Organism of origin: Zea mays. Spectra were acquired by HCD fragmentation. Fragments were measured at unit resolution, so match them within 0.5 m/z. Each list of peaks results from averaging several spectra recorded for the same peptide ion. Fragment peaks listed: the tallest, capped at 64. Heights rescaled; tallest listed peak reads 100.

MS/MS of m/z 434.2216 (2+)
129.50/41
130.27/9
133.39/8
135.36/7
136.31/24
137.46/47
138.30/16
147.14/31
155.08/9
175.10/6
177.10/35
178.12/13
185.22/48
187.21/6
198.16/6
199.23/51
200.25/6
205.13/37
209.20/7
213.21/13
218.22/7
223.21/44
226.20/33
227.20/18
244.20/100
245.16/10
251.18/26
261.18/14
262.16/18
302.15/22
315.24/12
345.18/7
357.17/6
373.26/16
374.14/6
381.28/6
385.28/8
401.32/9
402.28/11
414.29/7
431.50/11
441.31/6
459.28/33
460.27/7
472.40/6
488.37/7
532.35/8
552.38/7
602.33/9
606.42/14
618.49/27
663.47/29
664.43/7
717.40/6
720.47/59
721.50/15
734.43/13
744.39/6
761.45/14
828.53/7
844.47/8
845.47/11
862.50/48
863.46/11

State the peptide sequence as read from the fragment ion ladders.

Since the precursor at m/z 434.2216 has charge 2+, its neutral mass is 866.429 Da.

y series (read from the C-terminus; start 19.018, water plus a proton):
y1 147.14: +128.12 = K/Q
y2 244.20: +97.06 = P
y3 315.24: +71.04 = A
y4 402.28: +87.04 = S
y5 459.28: +57.00 = G
y6 606.42: +147.14 = F
y7 663.47: +57.05 = G
y8 720.47: +57.00 = G
From: last y ion; to: whole peptide (MH+); difference: 146.97 = F

Reading the b ions from the N-terminus, with a proton (1.007) as the start:
b2 205.13: +204.12 = a gap that could be C + T, or F + G, or G + M(+15.99)
b3 262.16: +57.03 = G

Matched to FGGFGSAPK, 866.429 Da calc. The mass differences alone cannot distinguish K from Q.

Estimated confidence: near certain, 99%
What each peak is: [(147.14, "y1"), (177.10, "a2"), (187.21, "b2-H2O"), (205.13, "b2"), (226.20, "y2-H2O"), (244.20, "y2"), (262.16, "b3"), (315.24, "y3"), (381.28, "a4"), (385.28, "y4-NH3"), (402.28, "y4"), (441.31, "y5-H2O"), (459.28, "y5"), (460.27, "y5 M+1"), (606.42, "y6"), (663.47, "y7"), (664.43, "y7 M+1"), (720.47, "y8"), (721.50, "y8 M+1")]